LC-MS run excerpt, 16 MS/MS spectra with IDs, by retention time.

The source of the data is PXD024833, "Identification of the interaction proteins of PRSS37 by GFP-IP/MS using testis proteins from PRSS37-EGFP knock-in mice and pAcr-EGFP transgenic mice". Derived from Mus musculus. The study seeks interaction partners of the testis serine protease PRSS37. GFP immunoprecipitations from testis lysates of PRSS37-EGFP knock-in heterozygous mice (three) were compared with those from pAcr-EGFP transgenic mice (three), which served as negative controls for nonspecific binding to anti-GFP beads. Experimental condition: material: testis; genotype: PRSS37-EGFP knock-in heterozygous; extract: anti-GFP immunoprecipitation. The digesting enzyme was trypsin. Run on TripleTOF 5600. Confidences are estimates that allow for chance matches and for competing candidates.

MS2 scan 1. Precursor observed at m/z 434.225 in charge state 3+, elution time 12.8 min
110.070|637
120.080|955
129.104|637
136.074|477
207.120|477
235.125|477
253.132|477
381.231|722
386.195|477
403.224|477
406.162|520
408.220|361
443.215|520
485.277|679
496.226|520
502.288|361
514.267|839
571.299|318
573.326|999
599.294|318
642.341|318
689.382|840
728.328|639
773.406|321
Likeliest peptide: ARGEGAGEAVVER
P(correct): 90%
What each peak is:
  386.195 y3-NH3
  403.224 y3
  485.277 y4-NH3
  502.288 y4
  573.326 y5
  599.294 b7
  728.328 b8

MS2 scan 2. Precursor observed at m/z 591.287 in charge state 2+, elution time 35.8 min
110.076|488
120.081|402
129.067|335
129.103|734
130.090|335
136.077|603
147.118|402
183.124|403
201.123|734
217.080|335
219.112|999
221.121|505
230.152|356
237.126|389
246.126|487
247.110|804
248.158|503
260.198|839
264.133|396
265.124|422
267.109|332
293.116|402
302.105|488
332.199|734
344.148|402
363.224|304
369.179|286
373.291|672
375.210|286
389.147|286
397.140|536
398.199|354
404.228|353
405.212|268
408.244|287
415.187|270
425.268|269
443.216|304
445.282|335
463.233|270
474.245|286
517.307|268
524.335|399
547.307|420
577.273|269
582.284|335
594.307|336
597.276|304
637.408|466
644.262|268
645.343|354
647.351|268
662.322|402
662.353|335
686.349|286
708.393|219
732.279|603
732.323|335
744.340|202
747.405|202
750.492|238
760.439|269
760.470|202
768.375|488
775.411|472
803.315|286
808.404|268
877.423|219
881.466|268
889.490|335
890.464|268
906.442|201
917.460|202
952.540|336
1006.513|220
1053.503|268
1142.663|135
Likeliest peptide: QYDIDDAITK
P(correct): 99%
What each peak is:
  136.077 imm Y
  230.152 y2-H2O
  248.158 y2
  264.133 a2
  389.147 b3-H2O
  547.307 y5
  582.284 p-H2O²⁺
  662.322 y6
  732.279 b6-H2O
  775.411 y7
  803.315 b7-H2O
  890.464 y8
  1053.503 y9

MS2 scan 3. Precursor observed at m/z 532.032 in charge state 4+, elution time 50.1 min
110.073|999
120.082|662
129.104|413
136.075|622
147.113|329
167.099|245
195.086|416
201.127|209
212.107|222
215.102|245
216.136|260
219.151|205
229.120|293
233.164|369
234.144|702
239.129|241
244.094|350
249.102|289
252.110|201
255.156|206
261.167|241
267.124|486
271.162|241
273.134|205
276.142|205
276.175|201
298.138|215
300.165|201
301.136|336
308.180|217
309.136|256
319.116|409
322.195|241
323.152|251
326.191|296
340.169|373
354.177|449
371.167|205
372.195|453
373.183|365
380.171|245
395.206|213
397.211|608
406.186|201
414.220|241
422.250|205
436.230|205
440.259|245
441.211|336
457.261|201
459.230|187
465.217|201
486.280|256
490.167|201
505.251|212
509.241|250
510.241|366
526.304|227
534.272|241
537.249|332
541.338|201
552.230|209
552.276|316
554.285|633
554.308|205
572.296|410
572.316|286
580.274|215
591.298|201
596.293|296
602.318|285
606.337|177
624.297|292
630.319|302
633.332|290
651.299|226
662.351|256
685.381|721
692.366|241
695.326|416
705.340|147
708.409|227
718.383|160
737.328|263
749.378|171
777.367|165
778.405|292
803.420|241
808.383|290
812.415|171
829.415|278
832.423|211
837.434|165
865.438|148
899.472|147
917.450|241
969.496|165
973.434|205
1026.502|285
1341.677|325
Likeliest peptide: KGADLSLVDSLGHNALHYSK
P(correct): 99%
What each peak is:
  110.073 imm H
  136.075 imm Y
  147.113 y1
  216.136 y2-H2O
  234.144 y2
  244.094 int GAD
  354.177 b4-H2O
  397.211 y3
  436.230 int HNAL
  505.251 y9-NH3²⁺
  534.272 y4
  554.285 b6-H2O
  572.296 b6
  630.319 y5-NH3
  685.381 b7
  718.383 y6
  812.415 y15-NH3²⁺
  832.423 y7
  899.472 b9
  969.496 y8
  1026.502 y9
  1341.677 y12

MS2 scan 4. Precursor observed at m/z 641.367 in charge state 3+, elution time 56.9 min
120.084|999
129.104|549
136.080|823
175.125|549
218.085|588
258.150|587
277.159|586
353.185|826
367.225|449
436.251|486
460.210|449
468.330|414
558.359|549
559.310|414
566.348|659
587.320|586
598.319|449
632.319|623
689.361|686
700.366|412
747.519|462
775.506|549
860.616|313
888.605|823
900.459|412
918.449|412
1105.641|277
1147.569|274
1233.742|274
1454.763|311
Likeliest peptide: LVVRPPIIC[Carbamidomethyl]GQMVNLGR
P(correct): 90%
What each peak is:
  468.330 b4
  888.605 b8
  1105.641 b10
  1147.569 y10
  1454.763 y13

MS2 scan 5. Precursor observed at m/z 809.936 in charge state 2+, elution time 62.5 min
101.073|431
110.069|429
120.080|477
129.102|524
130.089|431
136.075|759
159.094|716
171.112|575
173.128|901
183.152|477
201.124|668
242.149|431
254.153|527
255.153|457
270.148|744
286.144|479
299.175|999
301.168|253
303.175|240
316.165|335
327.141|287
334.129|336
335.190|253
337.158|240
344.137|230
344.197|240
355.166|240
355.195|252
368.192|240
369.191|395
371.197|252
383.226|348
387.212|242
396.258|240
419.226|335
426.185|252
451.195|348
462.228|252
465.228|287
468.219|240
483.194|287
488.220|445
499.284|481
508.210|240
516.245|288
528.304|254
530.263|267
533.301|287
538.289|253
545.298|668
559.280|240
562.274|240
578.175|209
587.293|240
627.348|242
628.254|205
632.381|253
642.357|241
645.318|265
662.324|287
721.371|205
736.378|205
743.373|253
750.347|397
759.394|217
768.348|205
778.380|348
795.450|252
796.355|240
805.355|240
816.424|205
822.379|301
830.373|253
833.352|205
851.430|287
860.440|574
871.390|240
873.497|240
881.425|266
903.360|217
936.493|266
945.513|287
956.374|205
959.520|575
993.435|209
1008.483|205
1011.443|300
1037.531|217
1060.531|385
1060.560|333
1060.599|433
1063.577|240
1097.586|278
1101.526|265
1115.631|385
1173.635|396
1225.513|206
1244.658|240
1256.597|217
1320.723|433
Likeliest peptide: VAQFLTVTVDLEQR
P(correct): 99%
What each peak is:
  120.080 imm F
  171.112 b2
  286.144 y2-NH3
  299.175 b3
  303.175 y2
  545.298 y4
  642.357 b6-H2O
  759.394 y6
  860.440 y7
  959.520 y8
  1060.560 y9
  1173.635 y10
  1320.723 y11

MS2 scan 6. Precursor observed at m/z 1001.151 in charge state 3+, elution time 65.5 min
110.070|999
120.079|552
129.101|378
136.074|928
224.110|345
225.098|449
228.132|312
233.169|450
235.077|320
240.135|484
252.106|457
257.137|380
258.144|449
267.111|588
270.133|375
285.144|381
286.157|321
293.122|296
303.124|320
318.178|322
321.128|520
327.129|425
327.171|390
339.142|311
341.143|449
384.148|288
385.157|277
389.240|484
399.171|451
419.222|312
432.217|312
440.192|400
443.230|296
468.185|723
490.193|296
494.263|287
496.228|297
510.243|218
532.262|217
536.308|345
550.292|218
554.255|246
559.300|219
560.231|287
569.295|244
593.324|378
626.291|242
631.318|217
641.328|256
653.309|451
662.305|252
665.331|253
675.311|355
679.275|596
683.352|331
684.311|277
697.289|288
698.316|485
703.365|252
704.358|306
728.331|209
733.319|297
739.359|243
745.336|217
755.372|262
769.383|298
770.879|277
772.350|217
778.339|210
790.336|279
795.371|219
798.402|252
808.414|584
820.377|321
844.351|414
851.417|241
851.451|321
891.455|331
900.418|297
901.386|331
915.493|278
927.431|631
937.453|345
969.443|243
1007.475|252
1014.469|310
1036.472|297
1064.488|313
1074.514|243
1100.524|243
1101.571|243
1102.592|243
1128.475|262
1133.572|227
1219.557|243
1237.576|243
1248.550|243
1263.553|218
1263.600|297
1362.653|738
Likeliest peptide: NSHETQFGINHFAGVVYYESQGFLEK
P(correct): 99%
What each peak is:
  110.070 imm H
  120.079 imm F
  129.101 y1-H2O
  136.074 imm Y
  228.132 int AGV
  258.144 y2-H2O
  321.128 b3-H2O
  339.142 b3
  389.240 y3
  468.185 b4
  536.308 y4
  593.324 y5
  679.275 b6-H2O
  697.289 b6
  698.316 b12-NH3²⁺
  703.365 y6-H2O
  704.358 y6-NH3
  733.319 b13-H2O²⁺
  808.414 y7
  820.377 b15²⁺
  844.351 b7
  901.386 b8
  937.453 y8
  1014.469 b9
  1100.524 y9
  1248.550 b11-NH3
  1263.600 y10
  1362.653 y11

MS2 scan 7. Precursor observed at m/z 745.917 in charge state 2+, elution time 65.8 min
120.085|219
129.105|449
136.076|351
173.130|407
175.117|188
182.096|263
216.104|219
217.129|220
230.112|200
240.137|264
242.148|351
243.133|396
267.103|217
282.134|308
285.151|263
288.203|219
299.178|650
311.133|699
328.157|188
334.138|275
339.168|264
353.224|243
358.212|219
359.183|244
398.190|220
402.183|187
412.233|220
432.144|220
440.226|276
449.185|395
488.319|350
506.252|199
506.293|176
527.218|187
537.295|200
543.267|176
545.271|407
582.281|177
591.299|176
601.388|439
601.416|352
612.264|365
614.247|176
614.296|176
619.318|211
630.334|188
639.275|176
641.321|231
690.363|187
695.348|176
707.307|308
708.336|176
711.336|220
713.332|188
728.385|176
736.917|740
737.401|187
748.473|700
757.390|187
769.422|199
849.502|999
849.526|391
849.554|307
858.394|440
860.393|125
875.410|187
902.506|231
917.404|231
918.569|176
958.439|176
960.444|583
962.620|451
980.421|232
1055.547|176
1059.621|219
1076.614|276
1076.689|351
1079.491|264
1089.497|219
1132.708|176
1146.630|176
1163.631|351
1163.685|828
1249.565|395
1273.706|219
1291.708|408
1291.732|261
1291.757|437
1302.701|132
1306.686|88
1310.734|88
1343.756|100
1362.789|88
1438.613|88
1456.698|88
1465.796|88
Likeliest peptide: QAQSNLTFLSILR
P(correct): 99%
What each peak is:
  175.117 y1
  182.096 b2-H2O
  288.203 y2
  311.133 b3-NH3
  328.157 b3
  488.319 y4
  736.917 p-H2O²⁺
  737.401 p-NH3²⁺
  748.473 y6
  849.526 y7
  962.620 y8
  1059.621 y9-NH3
  1146.630 y10-NH3
  1163.685 y10
  1273.706 y11-H2O
  1291.732 y11
  1362.789 y12

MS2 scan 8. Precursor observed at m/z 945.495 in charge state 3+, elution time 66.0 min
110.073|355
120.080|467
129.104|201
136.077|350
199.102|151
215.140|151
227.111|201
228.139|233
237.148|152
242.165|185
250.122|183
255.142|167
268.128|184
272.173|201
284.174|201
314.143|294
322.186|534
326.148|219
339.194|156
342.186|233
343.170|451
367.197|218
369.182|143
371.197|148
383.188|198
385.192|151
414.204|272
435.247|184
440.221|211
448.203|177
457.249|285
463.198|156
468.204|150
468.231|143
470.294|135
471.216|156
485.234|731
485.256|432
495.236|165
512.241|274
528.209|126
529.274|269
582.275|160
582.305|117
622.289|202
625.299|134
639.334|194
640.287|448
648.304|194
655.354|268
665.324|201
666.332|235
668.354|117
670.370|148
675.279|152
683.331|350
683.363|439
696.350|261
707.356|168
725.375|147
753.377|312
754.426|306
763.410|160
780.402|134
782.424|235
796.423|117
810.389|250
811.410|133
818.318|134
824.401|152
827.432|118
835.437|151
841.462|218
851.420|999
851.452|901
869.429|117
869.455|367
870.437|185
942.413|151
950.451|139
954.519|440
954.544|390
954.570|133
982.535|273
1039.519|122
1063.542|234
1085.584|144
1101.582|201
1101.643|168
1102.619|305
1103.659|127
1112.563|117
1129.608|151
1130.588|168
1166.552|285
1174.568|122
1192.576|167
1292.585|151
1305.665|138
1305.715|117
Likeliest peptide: KLLDSELTETLSAQLELDKAAQDFR
P(correct): 90%
What each peak is:
  120.080 imm F
  322.186 y2
  470.294 b4
  668.354 b6-H2O
  707.356 y6
  782.424 b7-NH3
  796.423 y14²⁺
  835.437 y7
  950.451 y8
  1063.542 y9
  1112.563 b10-H2O
  1130.588 b10
  1174.568 y10-H2O
  1192.576 y10
  1305.665 y11

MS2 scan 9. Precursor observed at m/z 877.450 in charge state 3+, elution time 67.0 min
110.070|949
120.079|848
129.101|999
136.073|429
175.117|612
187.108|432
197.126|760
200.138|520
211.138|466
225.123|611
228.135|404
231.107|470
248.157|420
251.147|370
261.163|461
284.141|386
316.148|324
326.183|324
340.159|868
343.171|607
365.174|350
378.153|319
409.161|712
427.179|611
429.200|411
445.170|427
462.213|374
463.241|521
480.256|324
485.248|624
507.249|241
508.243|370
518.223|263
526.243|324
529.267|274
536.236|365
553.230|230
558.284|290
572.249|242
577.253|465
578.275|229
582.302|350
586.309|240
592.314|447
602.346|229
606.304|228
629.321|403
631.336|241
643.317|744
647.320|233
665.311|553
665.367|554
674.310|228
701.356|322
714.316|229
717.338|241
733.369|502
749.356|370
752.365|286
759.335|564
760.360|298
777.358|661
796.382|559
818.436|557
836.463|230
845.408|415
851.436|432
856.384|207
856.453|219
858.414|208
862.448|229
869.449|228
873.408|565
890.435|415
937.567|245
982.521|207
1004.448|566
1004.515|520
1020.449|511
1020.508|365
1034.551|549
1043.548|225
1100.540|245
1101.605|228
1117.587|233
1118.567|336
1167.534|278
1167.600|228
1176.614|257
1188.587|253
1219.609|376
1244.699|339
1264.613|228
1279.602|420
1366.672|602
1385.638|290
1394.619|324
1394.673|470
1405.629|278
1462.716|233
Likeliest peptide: [Gln->pyro-Glu]-QIDSVNHINLFFTELREEDVTK
P(correct): 90%
What each peak is:
  110.070 imm H
  120.079 imm F
  129.101 y1-H2O
  197.126 a2
  225.123 b2
  248.157 y2
  316.148 int IDS
  427.179 b4
  508.243 b5-H2O
  526.243 b5
  749.356 a7
  759.335 b7-H2O
  777.358 b7
  858.414 y7-H2O
  873.408 b8-NH3
  890.435 b8
  1020.508 b17²⁺
  1100.540 b10-NH3
  1118.567 y9
  1219.609 y10
  1264.613 b11
  1366.672 y11
  1394.673 b12-NH3

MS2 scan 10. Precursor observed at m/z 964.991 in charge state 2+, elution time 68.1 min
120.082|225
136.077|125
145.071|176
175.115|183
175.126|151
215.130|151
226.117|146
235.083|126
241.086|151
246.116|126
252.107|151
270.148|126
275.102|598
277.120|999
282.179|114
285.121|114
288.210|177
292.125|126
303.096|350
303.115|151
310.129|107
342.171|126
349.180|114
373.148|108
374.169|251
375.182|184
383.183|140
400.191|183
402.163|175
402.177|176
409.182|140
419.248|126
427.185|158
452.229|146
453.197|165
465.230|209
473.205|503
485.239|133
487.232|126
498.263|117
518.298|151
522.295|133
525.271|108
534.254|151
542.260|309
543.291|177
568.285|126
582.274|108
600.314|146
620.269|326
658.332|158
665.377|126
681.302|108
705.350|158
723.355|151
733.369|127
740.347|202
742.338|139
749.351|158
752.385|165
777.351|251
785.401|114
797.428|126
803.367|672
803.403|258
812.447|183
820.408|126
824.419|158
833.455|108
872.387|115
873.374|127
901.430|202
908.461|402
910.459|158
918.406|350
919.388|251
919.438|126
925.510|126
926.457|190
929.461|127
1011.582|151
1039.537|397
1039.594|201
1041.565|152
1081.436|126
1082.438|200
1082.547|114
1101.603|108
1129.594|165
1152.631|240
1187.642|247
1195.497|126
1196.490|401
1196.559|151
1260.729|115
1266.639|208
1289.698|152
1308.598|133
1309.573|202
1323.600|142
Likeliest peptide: [Gln->pyro-Glu]-QIDSVNHINLFFTELR
P(correct): 90%
What each peak is:
  120.082 imm F
  427.185 b4
  518.298 y4
  749.351 a7
  777.351 b7
  925.510 y7
  1039.537 y8
  1152.631 y9
  1289.698 y10

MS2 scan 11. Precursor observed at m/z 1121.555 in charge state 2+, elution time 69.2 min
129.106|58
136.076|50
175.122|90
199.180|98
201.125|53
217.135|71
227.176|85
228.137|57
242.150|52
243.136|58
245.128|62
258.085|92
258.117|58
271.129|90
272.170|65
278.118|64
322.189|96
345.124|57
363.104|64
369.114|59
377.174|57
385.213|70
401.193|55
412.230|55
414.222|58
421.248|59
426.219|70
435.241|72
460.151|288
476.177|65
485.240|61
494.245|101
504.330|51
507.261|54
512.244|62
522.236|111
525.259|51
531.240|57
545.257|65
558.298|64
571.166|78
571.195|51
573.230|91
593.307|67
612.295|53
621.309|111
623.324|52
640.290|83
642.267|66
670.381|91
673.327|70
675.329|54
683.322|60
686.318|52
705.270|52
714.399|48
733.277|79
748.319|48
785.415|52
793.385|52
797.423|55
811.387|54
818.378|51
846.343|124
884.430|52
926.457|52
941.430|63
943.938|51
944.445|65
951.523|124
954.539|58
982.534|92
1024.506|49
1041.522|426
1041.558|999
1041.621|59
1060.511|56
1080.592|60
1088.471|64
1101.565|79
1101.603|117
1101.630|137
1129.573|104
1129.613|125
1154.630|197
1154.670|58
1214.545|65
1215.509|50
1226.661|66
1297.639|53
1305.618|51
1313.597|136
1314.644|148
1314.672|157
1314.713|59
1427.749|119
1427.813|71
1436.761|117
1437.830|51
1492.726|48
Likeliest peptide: ILEPC[Carbamidomethyl]SDLC[Carbamidomethyl]IPFYNVVFR
P(correct): 99%
What each peak is:
  136.076 imm Y
  175.122 y1
  199.180 a2
  227.176 b2
  322.189 y2
  345.124 int PC[Carbamidomethyl]S
  421.248 y3
  460.151 int PC[Carbamidomethyl]SD
  476.177 int C[Carbamidomethyl]SDL
  522.236 int PFYN
  573.230 int PC[Carbamidomethyl]SDL
  797.423 y6
  943.938 y15²⁺
  944.445 y15²⁺ iso1
  1024.506 y8-NH3
  1041.558 y8
  1088.471 b9
  1154.630 y9
  1297.639 y10-NH3
  1314.672 y10
  1427.749 y11

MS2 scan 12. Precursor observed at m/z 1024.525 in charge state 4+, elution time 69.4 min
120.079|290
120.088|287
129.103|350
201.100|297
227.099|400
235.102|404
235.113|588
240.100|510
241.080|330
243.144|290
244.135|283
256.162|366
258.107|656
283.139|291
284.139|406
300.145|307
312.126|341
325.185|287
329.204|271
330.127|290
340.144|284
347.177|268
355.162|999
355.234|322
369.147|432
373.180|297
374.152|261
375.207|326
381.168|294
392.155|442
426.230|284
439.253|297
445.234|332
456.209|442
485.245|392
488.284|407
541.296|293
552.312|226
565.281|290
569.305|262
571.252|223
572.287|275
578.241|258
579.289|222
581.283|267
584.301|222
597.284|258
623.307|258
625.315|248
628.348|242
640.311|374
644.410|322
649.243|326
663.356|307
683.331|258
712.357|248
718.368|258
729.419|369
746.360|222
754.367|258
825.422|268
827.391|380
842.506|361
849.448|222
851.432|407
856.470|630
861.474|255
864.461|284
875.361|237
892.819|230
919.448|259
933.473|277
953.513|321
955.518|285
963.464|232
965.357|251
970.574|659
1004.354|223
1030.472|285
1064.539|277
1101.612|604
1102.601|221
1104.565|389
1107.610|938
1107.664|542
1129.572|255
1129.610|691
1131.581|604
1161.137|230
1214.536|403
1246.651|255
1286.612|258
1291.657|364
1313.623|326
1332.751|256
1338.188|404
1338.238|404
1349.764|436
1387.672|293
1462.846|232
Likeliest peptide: DFEQEC[Carbamidomethyl]GVGVVVTPEQIEEAVESTINKHQLQLLAER
P(correct): 90%
What each peak is:
  120.079 imm F
  488.284 y4
  649.243 b5
  729.419 y6
  842.506 y7
  965.357 b8
  970.574 y8
  1104.565 y19²⁺
  1107.610 y9
  1161.137 y20²⁺
  1332.751 y11-NH3
  1338.188 y23²⁺
  1349.764 y11
  1462.846 y12

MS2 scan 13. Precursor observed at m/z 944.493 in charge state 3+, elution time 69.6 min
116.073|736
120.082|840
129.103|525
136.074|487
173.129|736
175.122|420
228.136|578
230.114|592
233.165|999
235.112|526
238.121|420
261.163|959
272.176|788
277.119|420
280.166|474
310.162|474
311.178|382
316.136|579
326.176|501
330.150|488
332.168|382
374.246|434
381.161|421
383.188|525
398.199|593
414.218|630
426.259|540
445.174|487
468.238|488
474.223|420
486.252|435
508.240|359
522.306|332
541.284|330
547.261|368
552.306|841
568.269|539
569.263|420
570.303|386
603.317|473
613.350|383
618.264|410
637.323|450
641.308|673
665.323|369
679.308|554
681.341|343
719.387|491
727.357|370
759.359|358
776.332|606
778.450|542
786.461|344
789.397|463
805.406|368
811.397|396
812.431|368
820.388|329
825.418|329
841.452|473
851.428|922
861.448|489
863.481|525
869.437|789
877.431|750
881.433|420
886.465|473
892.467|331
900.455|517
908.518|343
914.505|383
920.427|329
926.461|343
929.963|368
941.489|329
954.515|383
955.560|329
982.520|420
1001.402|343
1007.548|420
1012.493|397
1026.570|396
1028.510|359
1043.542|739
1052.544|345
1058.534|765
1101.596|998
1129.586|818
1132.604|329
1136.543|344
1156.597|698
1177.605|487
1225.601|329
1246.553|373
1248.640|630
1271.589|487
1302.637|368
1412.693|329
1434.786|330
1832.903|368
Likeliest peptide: FIIVSAFDHFASVHSISAEGLTVSSLP
P(correct): 90%
What each peak is:
  116.073 y1
  120.082 imm F
  233.165 a2
  261.163 b2
  374.246 b3
  778.450 b7
  886.465 b16²⁺
  892.467 y18-H2O²⁺
  929.963 b17²⁺
  1058.534 b20²⁺
  1156.597 b22-H2O²⁺
  1177.605 b10
  1248.640 b11

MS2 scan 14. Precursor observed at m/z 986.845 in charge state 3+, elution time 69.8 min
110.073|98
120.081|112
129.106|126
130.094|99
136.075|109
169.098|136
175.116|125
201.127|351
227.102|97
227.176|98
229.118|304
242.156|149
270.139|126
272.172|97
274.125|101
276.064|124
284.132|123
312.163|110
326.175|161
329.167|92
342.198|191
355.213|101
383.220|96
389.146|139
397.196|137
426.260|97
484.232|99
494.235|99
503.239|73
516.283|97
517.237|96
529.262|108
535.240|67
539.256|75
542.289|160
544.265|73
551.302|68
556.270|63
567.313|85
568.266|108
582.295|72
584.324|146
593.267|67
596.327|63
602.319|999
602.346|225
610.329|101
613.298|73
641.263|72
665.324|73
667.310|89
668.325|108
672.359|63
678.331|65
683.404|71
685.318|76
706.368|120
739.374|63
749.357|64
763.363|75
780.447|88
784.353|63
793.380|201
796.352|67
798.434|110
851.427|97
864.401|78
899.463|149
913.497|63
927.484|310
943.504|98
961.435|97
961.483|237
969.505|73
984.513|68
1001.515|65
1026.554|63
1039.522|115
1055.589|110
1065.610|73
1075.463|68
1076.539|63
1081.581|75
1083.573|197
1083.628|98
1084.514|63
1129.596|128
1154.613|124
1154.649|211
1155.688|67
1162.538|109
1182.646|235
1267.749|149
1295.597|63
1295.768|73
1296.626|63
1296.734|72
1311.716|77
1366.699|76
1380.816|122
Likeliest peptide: LGRPSLSSEVGVIIC[Carbamidomethyl]DISNPASLDEMAK
P(correct): 90%
What each peak is:
  201.127 y2-NH3
  389.146 int IC[Carbamidomethyl]D
  397.196 y7²⁺
  529.262 y10-H2O²⁺
  542.289 b11²⁺
  593.267 y5
  780.447 b8-H2O
  793.380 y7
  798.434 b8
  864.401 y8
  927.484 b9
  961.483 y9
  1026.554 b10
  1039.522 b20-NH3²⁺
  1083.573 b11
  1154.649 a12
  1162.538 y11
  1182.646 b12

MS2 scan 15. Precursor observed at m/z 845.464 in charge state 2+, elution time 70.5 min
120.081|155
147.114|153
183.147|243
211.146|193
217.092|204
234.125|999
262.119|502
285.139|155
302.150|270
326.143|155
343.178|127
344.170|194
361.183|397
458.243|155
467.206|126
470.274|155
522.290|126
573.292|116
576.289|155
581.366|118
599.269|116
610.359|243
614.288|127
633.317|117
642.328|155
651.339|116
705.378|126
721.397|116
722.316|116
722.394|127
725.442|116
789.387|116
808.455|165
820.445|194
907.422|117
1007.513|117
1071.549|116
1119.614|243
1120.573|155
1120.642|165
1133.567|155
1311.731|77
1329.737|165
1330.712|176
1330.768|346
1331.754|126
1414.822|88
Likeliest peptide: NFVPLLEGVAQDFIK
P(correct): 99%
What each peak is:
  120.081 imm F
  147.114 y1
  211.146 int PL
  234.125 a2
  262.119 b2
  343.178 b3-H2O
  361.183 b3
  458.243 b4
  522.290 y4
  633.317 y5-NH3
  721.397 y6
  820.445 y7
  1119.614 y10
  1311.731 y12-H2O
  1329.737 y12

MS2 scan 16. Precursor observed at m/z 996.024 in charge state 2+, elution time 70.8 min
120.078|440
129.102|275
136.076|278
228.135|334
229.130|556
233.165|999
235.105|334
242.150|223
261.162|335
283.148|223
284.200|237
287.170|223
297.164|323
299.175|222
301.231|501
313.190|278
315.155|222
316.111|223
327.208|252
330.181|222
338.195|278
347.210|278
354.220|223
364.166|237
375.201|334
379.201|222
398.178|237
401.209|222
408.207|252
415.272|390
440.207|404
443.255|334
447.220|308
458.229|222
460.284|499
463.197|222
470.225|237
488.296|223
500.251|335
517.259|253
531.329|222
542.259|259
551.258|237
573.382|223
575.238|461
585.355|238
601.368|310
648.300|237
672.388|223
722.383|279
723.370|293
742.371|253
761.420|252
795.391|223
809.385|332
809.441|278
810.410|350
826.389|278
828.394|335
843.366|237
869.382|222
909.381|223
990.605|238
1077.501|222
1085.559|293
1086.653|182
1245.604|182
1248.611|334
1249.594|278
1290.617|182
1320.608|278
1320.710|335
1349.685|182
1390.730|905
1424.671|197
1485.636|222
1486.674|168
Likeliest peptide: FIGGLLAAYYLSGEEIFK
P(correct): 90%
What each peak is:
  120.078 imm F
  129.102 y1-H2O
  136.076 imm Y
  233.165 a2
  261.162 b2
  347.210 a4
  375.201 b4
  488.296 b5
  573.382 a6
  601.368 b6
  722.383 y6
  1085.559 y9
  1248.611 y10